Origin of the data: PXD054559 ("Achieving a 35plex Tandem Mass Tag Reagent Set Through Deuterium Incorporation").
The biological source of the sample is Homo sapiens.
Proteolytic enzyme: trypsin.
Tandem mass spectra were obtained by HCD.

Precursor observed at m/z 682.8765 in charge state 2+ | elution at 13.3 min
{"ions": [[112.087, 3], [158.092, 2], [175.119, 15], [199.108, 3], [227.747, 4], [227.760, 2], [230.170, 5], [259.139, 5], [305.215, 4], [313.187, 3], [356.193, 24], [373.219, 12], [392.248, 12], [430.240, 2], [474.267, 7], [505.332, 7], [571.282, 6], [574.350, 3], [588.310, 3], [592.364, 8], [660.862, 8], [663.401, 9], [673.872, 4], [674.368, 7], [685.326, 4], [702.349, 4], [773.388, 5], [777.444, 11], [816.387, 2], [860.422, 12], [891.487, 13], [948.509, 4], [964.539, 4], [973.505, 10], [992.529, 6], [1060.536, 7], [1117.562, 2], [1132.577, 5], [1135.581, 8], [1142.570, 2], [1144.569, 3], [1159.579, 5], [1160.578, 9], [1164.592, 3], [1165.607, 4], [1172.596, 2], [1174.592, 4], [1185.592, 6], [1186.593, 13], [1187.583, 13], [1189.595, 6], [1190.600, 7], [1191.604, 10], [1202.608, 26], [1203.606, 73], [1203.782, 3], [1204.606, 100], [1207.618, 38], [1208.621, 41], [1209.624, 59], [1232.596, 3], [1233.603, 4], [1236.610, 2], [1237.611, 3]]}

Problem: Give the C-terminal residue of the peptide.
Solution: Arginine (R)

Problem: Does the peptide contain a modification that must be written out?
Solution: Yes. On the peptide: a TMTpro tag on the N-terminus.

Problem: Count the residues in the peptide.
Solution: 10 amino acid residues.

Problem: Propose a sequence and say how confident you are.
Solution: (tmtpro)-SLSANNTPTR
Confidence in the match: almost certain, 99%
Next best: none

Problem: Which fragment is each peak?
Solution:
112.09 imm R-NH3
158.09 y1-NH3
175.12 y1
259.14 y2-NH3
305.22 cleaved tag
356.19 y3-NH3
373.22 y3
392.25 b1
474.27 y4
505.33 b2
571.28 y5-NH3
574.35 b3-H2O
588.31 y5
592.36 b3
663.40 b4
673.87 precursor-H2O 2+
674.37 precursor-NH3 2+
685.33 y6-NH3
702.35 y6
773.39 y7
777.44 b5
860.42 y8
891.49 b6
964.54 a7
973.51 y9
992.53 b7

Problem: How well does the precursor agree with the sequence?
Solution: Using the theoretical m/z of 682.8763, one obtains an error of +0.3 ppm.

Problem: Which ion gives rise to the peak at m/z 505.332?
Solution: The peak at m/z 505.332 belongs to b2, i.e. the first 2 residues (SL), charge 1+.